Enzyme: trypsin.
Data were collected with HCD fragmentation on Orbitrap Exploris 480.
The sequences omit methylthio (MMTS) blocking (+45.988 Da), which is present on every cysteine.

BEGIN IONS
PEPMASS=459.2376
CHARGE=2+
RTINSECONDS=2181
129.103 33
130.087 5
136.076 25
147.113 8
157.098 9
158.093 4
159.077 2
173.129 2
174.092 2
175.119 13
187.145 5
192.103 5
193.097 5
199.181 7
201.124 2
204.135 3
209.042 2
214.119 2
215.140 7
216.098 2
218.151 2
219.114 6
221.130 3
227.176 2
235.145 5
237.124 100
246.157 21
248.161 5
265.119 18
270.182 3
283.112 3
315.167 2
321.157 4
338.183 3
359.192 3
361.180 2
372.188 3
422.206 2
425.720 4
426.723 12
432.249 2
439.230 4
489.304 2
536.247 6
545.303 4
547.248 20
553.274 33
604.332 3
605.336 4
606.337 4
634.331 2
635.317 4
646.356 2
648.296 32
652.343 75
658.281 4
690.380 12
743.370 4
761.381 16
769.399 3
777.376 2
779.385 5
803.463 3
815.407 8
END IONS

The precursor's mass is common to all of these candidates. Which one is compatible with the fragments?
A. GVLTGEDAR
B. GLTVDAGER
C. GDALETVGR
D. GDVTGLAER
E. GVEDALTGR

A, GVLTGEDAR.

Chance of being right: 99%
Labelled peaks: 175.12 = y1, 246.16 = y2, 361.18 = y3, 547.25 = y5, 648.30 = y6, 761.38 = y7, 157.10 = b2, 270.18 = b3, 158.09 = y1-NH3, 265.12 = y5-H2O++, 372.19 = y7-H2O++, 129.10 = a2